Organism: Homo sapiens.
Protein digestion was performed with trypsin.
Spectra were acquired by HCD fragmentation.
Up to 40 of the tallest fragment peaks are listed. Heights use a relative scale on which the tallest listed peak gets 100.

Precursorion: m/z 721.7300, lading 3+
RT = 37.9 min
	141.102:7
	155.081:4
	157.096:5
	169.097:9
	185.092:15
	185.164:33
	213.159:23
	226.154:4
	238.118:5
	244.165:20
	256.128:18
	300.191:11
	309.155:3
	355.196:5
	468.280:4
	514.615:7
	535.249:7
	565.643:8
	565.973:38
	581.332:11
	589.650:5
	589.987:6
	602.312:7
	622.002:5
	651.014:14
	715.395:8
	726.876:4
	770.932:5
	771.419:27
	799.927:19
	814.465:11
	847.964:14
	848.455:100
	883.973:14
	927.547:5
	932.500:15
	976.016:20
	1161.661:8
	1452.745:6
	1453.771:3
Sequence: LVSPAPGPGPQ(deam)PHLVITEQPK (very high)
PTMs: deamidation on Q11; Theoretical neutral mass: 2162.1736 Da; Share of listed intensity explained: 82%; Protein: Transcription factor RelB (RELB, Q01201); Species: Homo sapiens; Measured neutral mass: 2162.168 Da
Assigned peaks:
m/z 848.455: y16(2+)
m/z 185.164: a2
m/z 771.419: y14(2+)
m/z 213.159: b2
m/z 244.165: y2
m/z 976.016: y19(2+)
m/z 799.927: y15(2+)
m/z 256.128: int SPA
m/z 932.500: y18(2+)
m/z 185.092: int SP
m/z 883.973: y17(2+)
m/z 651.014: y19(3+)
m/z 814.465: y7
m/z 300.191: b3
m/z 581.332: y10(2+)
m/z 169.097: int PA
m/z 1161.661: y10
m/z 715.395: y6
m/z 535.249: int PGPGPQ(deam)
m/z 602.312: y5
m/z 141.102: int PA-28
m/z 927.547: y8
m/z 355.196: y3-17
m/z 622.002: y18(3+)
m/z 157.096: int SP-28
m/z 238.118: int SPA-18
m/z 155.081: int PG
m/z 226.154: y2-18
m/z 468.280: b5
m/z 309.155: int PGPG